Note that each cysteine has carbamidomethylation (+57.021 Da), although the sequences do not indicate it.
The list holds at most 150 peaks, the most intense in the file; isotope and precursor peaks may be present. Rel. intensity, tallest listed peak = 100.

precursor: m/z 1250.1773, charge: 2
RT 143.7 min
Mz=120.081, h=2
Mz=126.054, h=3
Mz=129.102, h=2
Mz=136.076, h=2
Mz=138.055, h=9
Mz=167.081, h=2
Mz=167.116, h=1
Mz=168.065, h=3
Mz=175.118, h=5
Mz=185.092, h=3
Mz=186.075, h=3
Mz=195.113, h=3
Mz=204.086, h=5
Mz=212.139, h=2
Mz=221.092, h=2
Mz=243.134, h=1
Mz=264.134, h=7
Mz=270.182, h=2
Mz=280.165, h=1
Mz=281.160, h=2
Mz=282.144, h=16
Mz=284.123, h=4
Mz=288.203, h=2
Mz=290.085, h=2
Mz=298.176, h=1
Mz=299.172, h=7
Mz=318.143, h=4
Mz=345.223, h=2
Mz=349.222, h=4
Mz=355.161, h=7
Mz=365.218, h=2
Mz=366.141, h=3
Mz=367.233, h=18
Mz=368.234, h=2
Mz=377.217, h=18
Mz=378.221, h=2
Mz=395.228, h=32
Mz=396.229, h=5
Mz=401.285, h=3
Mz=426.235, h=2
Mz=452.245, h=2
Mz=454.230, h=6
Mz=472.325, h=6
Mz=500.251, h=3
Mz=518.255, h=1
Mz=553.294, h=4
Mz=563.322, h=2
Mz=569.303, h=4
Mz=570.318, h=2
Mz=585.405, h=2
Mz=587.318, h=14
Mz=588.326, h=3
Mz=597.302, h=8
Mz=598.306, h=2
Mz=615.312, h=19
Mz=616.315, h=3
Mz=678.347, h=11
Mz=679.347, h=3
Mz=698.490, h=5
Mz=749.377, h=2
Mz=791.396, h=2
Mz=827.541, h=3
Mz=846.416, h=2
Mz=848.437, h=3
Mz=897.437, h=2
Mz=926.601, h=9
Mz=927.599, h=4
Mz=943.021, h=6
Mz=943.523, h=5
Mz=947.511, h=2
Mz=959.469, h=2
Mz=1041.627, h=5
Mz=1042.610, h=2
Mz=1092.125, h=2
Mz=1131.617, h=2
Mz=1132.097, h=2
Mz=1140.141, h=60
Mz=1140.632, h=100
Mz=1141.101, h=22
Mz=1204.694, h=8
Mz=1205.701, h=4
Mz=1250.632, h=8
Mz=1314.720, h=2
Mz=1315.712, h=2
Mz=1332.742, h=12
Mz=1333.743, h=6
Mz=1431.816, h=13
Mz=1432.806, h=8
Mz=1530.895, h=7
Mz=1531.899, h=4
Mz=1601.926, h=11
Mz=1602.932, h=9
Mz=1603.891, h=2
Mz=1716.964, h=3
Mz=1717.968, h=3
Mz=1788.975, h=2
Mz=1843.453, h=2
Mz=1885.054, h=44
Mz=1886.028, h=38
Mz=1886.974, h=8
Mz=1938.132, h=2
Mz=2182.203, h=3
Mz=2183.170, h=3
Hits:
1. GYPPSIPADAVVQYDVELIALIR | very high
Mods: none; Calculated mass: 2498.3421 Da; Share of listed intensity explained: 53%; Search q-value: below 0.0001
Ions assigned:
1140.14	y21++
1885.05	y17
395.23	internal PPSI
615.31	b6
282.14	internal PPS
587.32	a6
1431.82	y12
1332.74	y11
1601.93	y14
926.60	y8
1602.93	y14 isotope
597.30	b6-H2O
1204.69	y10
355.16	internal PADA
264.13	internal PPS-H2O
1530.90	y13
472.33	y4
454.23	internal PADAV
1333.74	y11 isotope
943.02	y17++
175.12	y1
1041.63	y9
396.23	internal PPSI isotope
698.49	y6
943.52	y17++ isotope
284.12	internal PAD
1205.70	y10 isotope
553.29	internal PADAVV
318.14	b3
927.60	y8 isotope
1531.90	y13 isotope
616.32	b6 isotope
588.33	a6 isotope
1716.96	y15
401.29	y3
2182.20	y20
827.54	y7
1717.97	y15 isotope
585.41	y5
1315.71	y11-NH3
598.31	b6-H2O isotope
221.09	b2
136.08	imm. Y
288.20	y2
1131.62	y21-NH3++
1314.72	y11-H2O
270.18	internal AVV
280.17	internal PSI-H2O
298.18	internal PSI

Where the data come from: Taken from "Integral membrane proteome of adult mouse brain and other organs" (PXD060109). organism=Mus musculus. Experimental condition: genotype: wild type; material: spleen; extract: integral membrane fraction (carbonate-extracted); time: adult. The peptides come from proteins digested with trypsin.